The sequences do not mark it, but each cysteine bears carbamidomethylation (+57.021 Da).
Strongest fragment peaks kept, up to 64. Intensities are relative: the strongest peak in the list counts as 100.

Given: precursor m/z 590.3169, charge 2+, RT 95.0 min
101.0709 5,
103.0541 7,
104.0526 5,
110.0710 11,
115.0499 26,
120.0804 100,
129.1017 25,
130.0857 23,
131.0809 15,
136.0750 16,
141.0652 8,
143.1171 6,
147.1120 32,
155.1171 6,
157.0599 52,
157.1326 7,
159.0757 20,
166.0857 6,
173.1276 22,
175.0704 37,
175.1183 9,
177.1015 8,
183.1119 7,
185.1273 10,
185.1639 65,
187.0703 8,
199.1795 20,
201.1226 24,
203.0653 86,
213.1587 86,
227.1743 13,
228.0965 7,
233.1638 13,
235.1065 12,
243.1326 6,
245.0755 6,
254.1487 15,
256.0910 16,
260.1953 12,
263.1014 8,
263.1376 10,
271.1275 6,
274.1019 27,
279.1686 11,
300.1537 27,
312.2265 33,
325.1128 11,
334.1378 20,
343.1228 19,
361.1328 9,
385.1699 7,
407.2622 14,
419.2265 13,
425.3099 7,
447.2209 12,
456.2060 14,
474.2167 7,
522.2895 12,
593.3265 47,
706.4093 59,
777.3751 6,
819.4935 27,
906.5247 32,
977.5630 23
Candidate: SDASLIADFIK [99%]
Modifications: none; Molecular formula: C53H86N12O18; Mass error: +0.8 ppm; Cleavages seen: 9 of 10; Protein match: Bm2101 (Bm2101, A0A0H5SBL6); Organism: Brugia malayi; Precursor neutral mass: 1178.619 Da
Peaks accounted for: immonium F 120.0804, y1-H2O 129.1017, y1-NH3 130.0857, int. AS-CO 131.0809, int. AS-H2O 141.0652, y1 147.1120, int. IA-CO 157.1326, int. AS 159.0757, int. SL-CO 173.1276, a2 175.0704, int. SL-H2O 183.1119, int. IA 185.1273, int. DA 187.0703, int. LI-CO 199.1795, int. SL 201.1226, b2 203.0653, int. LI 227.1743, int. DF-CO 235.1065, b3-H2O 256.0910, y2 260.1953, int. DF 263.1014, b3 274.1019, int. IAD 300.1537, int. ADF 334.1378, b4-H2O 343.1228, b4 361.1328, y3 407.2622, int. IADF 447.2209, b5-H2O 456.2060, b5 474.2167, y4 522.2895, y5 593.3265, y6 706.4093, y7 819.4935, y8 906.5247, y9 977.5630

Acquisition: Taxon: Brugia malayi. Digest: trypsin. Instrument and fragmentation method: Q Exactive, HCD.